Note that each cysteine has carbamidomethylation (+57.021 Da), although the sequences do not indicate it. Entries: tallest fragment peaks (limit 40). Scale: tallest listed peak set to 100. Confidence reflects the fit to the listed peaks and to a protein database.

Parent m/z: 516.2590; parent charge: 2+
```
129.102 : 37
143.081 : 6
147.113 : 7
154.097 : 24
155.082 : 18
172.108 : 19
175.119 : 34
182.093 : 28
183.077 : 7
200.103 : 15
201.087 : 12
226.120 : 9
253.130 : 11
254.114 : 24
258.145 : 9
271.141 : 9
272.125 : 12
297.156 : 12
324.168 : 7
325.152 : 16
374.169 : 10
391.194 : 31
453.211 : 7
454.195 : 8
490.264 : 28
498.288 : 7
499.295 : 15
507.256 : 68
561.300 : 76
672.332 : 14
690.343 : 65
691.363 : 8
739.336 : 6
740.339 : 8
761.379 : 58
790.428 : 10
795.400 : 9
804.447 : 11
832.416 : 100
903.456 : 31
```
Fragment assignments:
| m/z | ion |
|---|---|
| 175.119 | y1 |
| 391.194 | y3 |
| 490.264 | y4 |
| 561.300 | y5 |
| 690.343 | y6 |
| 761.379 | y7 |
| 832.416 | y8 |
| 903.456 | y9 |
| 200.103 | b2 |
| 271.141 | b3 |
| 374.169 | y3-NH3 |
| 672.332 | y6-H2O |
| 182.093 | b2-H2O |
| 183.077 | b2-NH3 |
| 253.130 | b3-H2O |
| 254.114 | b3-NH3 |
| 324.168 | b4-H2O |
| 325.152 | b4-NH3 |
| 453.211 | b5-H2O |
| 454.195 | b5-NH3 |
| 172.108 | a2 |
| 507.256 | parent-H2O++ |
| 143.081 | AA internal |
| 201.087 | AE internal |
| 258.145 | AVS internal |
| 272.125 | AAE internal |
Candidates:
* QAAAEAVSER (very strong, 99%)
Formula: C41H70N14O17
Precursor error: -0.9 ppm
Backbone bonds with an ion: 8 of 9
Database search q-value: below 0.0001
Order not shown by the fragments: S8-E9

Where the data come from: Taxon: Mus musculus. Proteolysis was carried out with trypsin. The instrument in this experiment was Orbitrap Fusion Lumos; ions were fragmented by HCD.